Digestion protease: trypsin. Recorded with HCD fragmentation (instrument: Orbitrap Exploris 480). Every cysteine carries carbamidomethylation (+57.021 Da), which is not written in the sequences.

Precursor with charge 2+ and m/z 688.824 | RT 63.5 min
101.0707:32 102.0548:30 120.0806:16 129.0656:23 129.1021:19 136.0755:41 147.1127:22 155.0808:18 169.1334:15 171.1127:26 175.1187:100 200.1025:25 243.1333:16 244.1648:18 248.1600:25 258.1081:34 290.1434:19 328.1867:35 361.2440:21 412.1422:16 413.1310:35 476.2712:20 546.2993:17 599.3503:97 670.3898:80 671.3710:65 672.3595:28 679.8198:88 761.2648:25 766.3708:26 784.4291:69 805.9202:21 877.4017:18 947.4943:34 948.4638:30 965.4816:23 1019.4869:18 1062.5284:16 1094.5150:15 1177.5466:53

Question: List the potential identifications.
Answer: QADDYNAPLVDR, probability 0.99

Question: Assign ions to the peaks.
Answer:
y1+: 175.1187
y2+: 290.1434
y5+: 599.3503
y6+: 670.3898
y7+: 784.4291
y8+: 947.4943
y9+: 1062.5284
y10+: 1177.5466
b2+: 200.1025
b4-H2O+: 412.1422
b4-NH3+: 413.1310
a1+: 101.0707
prec-H2O++: 679.8198
int(LVD): 328.1867
imm(Y): 136.0755

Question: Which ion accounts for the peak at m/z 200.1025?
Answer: The peak at m/z 200.1025 is assigned to b2+, which represents the first 2 residues (QA), charge 1+.

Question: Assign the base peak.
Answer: The peak at m/z 175.1187 belongs to y1+, i.e. the last residue (R), charge 1+.

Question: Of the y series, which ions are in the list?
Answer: y1, y2, y5, y6, y7, y8, y9 and y10.

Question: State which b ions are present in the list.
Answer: b2.